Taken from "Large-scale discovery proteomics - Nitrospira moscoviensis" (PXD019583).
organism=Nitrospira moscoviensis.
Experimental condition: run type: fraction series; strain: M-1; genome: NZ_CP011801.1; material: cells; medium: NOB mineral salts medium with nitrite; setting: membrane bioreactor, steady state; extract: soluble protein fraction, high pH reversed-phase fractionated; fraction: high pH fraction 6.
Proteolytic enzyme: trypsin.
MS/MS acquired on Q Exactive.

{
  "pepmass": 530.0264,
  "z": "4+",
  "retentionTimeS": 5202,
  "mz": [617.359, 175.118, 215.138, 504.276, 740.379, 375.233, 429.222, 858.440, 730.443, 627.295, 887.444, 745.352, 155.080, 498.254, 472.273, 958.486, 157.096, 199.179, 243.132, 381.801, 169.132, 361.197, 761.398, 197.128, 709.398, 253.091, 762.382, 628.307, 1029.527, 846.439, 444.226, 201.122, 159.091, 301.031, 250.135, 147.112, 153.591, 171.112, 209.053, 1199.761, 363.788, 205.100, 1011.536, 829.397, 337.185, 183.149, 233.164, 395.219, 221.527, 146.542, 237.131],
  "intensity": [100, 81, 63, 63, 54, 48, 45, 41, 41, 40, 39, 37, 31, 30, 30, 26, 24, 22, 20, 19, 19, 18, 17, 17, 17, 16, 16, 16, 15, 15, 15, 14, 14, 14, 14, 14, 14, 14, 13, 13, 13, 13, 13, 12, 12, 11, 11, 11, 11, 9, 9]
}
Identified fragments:
175.118 y1 +R
361.197 y2 +W
498.254 y3 +H
627.295 y4 +E
740.379 y5 +L
887.444 y6 +F
444.226 y6++
958.486 y7 +A
1029.527 y8 +A
243.132 b2 +IE
215.138 a2
159.091 imm W
Best match: IEGPVVHDLQAAFLEHWR
P(correct): 99%
Molecular formula: C98H145N27O26; Monoisotopic mass: 2116.0854 Da; Precursor error: -4.2 ppm; Backbone bonds with an ion: 9 of 17; Protein match: Phospholipase D Active site motif family protein (cls, A0A0K2GBV4); Location: 210-227; Species: Nitrospira moscoviensis; Precursor neutral mass: 2116.076 Da